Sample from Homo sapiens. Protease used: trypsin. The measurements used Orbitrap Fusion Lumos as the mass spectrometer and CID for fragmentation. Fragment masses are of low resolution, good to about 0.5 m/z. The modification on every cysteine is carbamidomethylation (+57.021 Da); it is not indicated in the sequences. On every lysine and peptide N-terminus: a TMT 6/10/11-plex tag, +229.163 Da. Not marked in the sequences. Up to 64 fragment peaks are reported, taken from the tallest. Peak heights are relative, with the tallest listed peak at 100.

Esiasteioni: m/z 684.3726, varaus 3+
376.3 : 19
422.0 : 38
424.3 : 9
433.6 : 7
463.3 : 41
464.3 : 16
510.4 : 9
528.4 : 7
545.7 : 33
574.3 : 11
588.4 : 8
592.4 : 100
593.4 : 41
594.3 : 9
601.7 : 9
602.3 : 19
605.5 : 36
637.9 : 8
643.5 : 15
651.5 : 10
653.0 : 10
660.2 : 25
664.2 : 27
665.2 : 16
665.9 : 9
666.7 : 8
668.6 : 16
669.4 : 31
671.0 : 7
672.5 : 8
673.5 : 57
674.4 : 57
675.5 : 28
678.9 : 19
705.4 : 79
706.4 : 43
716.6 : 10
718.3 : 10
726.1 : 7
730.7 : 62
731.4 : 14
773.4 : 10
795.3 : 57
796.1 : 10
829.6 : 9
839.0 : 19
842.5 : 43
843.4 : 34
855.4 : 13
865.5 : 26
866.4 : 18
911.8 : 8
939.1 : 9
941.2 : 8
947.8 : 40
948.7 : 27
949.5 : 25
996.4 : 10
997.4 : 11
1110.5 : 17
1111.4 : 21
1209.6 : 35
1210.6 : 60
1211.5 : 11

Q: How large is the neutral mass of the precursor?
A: 2050.096 Da, calculated as (m/z − 1.00728) × 3.

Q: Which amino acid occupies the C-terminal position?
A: K, that is, lysine.

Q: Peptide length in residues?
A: Peptide length = 14 residues.

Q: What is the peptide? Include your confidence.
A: ISSNSFMNVHLESK (confidence 99%)

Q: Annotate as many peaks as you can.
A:
y1	376.3
y5 2+	422.0
y2	463.3
y2 M+1	464.3
y7 2+	528.4
y3-H2O	574.3
y3	592.4
y3 M+1	593.4
b9 2+	605.5
y4	705.4
y4 M+1	706.4
b5	718.3
b11 2+	730.7
b12 2+	795.3
b13-H2O 2+	829.6
y5	842.5
y13 2+	855.4
b6	865.5
b6 M+1	866.4
b7	996.4
b8	1110.5
b9	1209.6

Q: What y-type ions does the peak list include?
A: y1, y2, y3, y4, y5, y7 and y13.

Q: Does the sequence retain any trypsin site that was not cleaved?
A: Zero.